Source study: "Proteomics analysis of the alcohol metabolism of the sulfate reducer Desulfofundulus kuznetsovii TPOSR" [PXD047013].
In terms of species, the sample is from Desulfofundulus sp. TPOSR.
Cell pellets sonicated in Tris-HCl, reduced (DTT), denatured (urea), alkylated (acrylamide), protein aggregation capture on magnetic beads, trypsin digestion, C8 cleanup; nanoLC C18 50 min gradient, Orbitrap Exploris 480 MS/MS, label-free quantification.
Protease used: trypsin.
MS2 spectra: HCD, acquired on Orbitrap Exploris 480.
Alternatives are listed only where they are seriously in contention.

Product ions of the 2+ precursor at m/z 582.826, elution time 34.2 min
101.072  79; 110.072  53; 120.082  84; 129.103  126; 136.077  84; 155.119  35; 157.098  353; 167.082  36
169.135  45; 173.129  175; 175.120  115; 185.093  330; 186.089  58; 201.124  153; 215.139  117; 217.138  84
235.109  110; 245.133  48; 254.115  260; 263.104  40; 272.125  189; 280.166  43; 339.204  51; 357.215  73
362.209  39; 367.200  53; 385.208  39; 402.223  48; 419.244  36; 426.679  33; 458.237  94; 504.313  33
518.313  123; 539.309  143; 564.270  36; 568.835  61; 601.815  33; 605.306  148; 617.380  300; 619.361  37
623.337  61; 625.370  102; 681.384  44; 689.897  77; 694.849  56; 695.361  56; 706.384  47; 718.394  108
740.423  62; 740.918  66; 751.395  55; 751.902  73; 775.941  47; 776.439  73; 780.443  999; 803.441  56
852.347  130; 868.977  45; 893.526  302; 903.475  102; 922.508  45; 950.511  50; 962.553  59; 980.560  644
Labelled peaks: 215.139 is y2, 362.209 is y3, 518.313 is y4, 617.380 is y5, 780.443 is y6, 893.526 is y7, 980.560 is y8, 539.309 is y9++, 185.093 is b2, 272.125 is b3, 385.208 is b4, 803.441 is b7, 402.223 is b7++, 950.511 is b8, 962.553 is y8-H2O, 167.082 is b2-H2O, 254.115 is b3-H2O, 367.200 is b4-H2O, 157.098 is a2, 357.215 is a4, 173.129 is SI-CO internal, 201.124 is SI internal, 419.244 is YVR internal, 120.082 is imm. F, 136.077 is imm. Y
Candidate sequences:
  SPSIYVRFPV (very high, 99%)
Modifications: none | Monoisotopic mass: 1163.6339 Da | Bonds covered: 8 of 9 | Specificity: one end was not made by the enzyme